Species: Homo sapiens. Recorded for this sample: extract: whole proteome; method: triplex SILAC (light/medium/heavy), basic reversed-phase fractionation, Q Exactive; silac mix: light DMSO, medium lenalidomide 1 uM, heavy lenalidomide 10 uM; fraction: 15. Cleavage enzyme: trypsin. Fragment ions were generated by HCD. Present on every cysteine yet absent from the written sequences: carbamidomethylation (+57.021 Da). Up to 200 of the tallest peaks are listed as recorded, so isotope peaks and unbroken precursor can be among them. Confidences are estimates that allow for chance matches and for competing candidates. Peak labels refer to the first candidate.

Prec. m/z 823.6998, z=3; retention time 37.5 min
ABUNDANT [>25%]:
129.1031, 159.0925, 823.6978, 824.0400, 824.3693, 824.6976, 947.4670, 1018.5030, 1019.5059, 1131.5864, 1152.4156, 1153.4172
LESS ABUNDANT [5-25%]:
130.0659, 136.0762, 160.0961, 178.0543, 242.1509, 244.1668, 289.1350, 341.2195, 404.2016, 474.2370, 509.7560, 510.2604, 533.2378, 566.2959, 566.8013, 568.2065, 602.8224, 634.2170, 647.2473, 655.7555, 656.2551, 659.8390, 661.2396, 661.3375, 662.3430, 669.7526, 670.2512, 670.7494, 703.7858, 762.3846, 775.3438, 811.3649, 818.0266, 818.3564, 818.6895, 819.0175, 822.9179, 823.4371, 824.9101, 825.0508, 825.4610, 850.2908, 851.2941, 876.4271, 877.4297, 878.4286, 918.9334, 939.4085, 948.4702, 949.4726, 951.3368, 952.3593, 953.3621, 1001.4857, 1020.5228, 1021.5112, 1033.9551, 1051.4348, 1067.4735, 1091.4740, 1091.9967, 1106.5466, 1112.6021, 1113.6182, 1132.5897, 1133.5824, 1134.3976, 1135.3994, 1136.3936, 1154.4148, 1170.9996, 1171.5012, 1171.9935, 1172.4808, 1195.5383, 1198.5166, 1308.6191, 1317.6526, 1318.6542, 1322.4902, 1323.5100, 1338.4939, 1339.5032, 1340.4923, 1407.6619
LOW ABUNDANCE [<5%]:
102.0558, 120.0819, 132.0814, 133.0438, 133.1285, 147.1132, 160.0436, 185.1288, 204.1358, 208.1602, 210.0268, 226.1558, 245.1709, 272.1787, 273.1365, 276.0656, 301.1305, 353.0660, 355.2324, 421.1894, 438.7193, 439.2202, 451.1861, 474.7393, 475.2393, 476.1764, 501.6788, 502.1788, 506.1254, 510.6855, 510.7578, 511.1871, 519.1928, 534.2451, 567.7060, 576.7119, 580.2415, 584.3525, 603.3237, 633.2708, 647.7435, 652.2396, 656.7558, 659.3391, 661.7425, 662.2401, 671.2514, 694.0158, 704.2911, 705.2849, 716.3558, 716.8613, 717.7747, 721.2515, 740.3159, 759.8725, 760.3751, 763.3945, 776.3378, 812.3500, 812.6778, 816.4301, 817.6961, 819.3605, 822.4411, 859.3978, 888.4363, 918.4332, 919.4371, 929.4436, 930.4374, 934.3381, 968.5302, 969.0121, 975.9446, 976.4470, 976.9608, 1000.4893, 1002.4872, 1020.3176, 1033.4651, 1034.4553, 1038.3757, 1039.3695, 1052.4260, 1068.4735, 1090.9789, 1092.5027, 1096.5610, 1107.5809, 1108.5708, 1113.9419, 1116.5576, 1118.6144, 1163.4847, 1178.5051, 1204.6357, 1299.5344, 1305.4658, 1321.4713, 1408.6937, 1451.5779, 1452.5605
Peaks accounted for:
147.1132 y1 +K
244.1668 y2 +P
404.2016 y3 +C
533.2378 y4 +E
661.3375 y5 +K
762.3846 y6 +T
876.4271 y7 +N
438.7193 y7²⁺
947.4670 y8 +A
474.2370 y8²⁺
1018.5030 y9 +A
509.7560 y9²⁺
1131.5864 y10 +I
566.2959 y10²⁺
1317.6526 y11 +W
659.3391 y11²⁺
716.3558 y12²⁺ +N
759.8725 y13²⁺ +S
918.4332 y16²⁺ +SET
975.9446 y17²⁺ +D
1033.4651 y18²⁺ +D
1090.9789 y19²⁺ +D
1170.9996 y20²⁺ +C
289.1350 b2 +KC
519.1928 b4 +DD
634.2170 b5 +D
721.2515 b6 +S
850.2908 b7 +E
951.3368 b8 +T
476.1764 b8²⁺
1038.3757 b9 +S
1152.4156 b10 +N
576.7119 b10²⁺
1338.4939 b11 +W
669.7526 b11²⁺
1451.5779 b12 +I
129.1031 y1-H2O
226.1558 y2-H2O
859.3978 y7-NH3
929.4436 y8-H2O
930.4374 y8-NH3
1000.4893 y9-H2O
1001.4857 y9-NH3
510.6855 b9-H2O²⁺
1134.3976 b10-H2O
1135.3994 b10-NH3
567.7060 b10-H2O²⁺
568.2065 b10-NH3²⁺
1321.4713 b11-NH3
661.2396 b11-NH3²⁺
717.7747 b12-NH3²⁺
817.6961 p-H2O³⁺
818.0266 p-NH3³⁺
823.6978 p³⁺
185.1288 internal-IA
273.1365 internal-NW-CO
276.0656 internal-CD
301.1305 internal-NW
102.0558 immonium E
133.0438 immonium C(cam)
159.0925 immonium W
160.0961 immonium W iso1
245.1709 y2 iso1
439.2202 y7²⁺ iso1
474.7393 y8²⁺ iso1
475.2393 y8²⁺ iso2
510.2604 y9²⁺ iso1
510.7578 y9²⁺ iso2
534.2451 y4 iso1
566.8013 y10²⁺ iso1
659.8390 y11²⁺ iso1
661.7425 b11-NH3²⁺ iso1
662.2401 b11-NH3²⁺ iso2
662.3430 y5 iso1
670.2512 b11²⁺ iso1
670.7494 b11²⁺ iso2
671.2514 b11²⁺ iso3
716.8613 y12²⁺ iso1
760.3751 y13²⁺ iso1
763.3945 y6 iso1
818.3564 p-NH3³⁺ iso1
818.6895 p-NH3³⁺ iso2
819.0175 p-NH3³⁺ iso3
851.2941 b7 iso1
877.4297 y7 iso1
878.4286 y7 iso2
918.9334 y16²⁺ iso1
919.4371 y16²⁺ iso2
948.4702 y8 iso1
949.4726 y8 iso2
976.4470 y17²⁺ iso1
1002.4872 y9-NH3 iso1
1019.5059 y9 iso1
1091.4740 y19²⁺ iso1
1132.5897 y10 iso1
1136.3936 b10-NH3 iso1
1153.4172 b10 iso1
1154.4148 b10 iso2
1171.5012 y20²⁺ iso1
1171.9935 y20²⁺ iso2
1318.6542 y11 iso1
1339.5032 b11 iso1
Proposed peptides:
* KCDDDSETSNWIAANTKECPK (confidence 99%)
Modifications: only the fixed ones
Elemental formula: C100H157N29O40S2
Mass error: +7.8 ppm
Explained intensity: 60%
Taxon: Homo sapiens
Measured neutral mass: 2468.078 Da
Stretches of unproven order: none